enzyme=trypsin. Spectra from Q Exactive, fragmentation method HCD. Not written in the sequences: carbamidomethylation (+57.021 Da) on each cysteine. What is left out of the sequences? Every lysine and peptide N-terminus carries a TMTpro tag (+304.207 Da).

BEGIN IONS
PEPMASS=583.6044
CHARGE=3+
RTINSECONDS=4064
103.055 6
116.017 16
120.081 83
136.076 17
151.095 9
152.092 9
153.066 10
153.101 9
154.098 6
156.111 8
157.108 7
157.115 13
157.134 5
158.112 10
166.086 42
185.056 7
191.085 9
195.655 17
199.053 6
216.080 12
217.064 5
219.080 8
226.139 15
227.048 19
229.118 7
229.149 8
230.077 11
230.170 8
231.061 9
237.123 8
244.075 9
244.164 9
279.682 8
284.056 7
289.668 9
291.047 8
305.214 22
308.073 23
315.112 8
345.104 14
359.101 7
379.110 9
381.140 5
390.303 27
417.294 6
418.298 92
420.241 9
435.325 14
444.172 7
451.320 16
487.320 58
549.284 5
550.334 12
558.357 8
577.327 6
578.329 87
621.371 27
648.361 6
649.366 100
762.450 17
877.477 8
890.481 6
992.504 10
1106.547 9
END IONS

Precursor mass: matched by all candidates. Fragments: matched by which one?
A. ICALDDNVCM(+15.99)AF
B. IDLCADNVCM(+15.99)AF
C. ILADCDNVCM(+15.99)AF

The answer is A, ICALDDNVCM(+15.99)AF. The counts of b and y ions that match are 9 for A, 6 for B and 6 for C.

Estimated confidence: high, 99%
Identified fragments:
120.081 imm. F
166.086 y1
191.085 internal M(+15.99)A-CO
219.080 internal M(+15.99)A
229.118 internal LD
230.077 internal DN
231.061 internal DD
237.123 y2
305.214 whole tag
308.073 internal CM(+15.99)
345.104 internal DDN
379.110 internal CM(+15.99)A
390.303 a1
418.298 b1
444.172 internal DDNV
550.334 a2
578.329 b2
621.371 a3
649.366 b3
762.450 b4
877.477 b5
992.504 b6
1106.547 b7